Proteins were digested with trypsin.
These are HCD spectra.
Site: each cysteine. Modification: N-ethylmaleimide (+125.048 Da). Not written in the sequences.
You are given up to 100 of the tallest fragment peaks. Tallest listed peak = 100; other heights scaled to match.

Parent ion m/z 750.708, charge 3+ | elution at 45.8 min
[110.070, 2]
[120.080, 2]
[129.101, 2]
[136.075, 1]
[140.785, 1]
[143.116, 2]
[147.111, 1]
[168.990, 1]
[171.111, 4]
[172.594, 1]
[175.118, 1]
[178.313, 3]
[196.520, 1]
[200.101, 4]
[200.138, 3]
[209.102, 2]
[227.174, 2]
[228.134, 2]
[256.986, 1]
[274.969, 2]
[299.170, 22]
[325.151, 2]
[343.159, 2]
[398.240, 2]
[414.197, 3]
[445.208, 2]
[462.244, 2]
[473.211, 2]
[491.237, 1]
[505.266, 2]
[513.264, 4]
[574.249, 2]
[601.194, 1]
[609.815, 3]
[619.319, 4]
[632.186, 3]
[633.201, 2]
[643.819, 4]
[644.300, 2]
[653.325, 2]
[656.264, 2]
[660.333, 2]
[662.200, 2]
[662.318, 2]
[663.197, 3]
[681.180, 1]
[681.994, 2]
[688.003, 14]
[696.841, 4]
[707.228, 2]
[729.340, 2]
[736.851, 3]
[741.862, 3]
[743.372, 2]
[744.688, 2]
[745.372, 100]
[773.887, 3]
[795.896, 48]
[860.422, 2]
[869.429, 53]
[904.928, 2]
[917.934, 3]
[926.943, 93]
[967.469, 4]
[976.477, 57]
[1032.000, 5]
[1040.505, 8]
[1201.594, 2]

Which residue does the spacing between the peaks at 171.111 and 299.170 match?
A difference of 128.059 is observed; it matches glutamine (Q), residue mass 128.059.

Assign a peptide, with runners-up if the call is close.
VAQVDFTPSSPTASSRPPSYR
Conf.: high
Also possible: -

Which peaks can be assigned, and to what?
y1 = 175.118, y5 = 619.319, y11++ = 609.815, y12++ = 653.325, y13++ = 696.841, y14++ = 745.372, y15++ = 795.896, y16++ = 869.429, y17++ = 926.943, y18++ = 976.477, y19++ = 1040.505, b2 = 171.111, b3 = 299.170, b4 = 398.240, b5 = 513.264, b6 = 660.333, y11-NH3 = 1201.594, y14-NH3++ = 736.851, y16-H2O++ = 860.422, y17-H2O++ = 917.934, y18-H2O++ = 967.469, y19-NH3++ = 1032.000, b7-H2O = 743.372, a2 = 143.116, internal-AQ = 200.101, internal-QV-CO = 200.138, internal-QV = 228.134, internal-QVD = 343.159, internal-AQVD = 414.197, internal-PPSY = 445.208, imm. F = 120.080, imm. Y = 136.075

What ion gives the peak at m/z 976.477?
At m/z 976.477: y18++, corresponding to the last 18 residues (VDFTPSSPTASSRPPSYR), charge 2+.

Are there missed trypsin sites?
Zero.

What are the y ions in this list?
y1, y5, y11, y12, y13, y14, y15, y16, y17, y18 and y19.

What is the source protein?
Proteophosphoglycan ppg4 (FGENESH: predicted gene_12.35, A0A0K3CK00, Rhodotorula toruloides), residues 369 to 389 (shared; other genes: 1).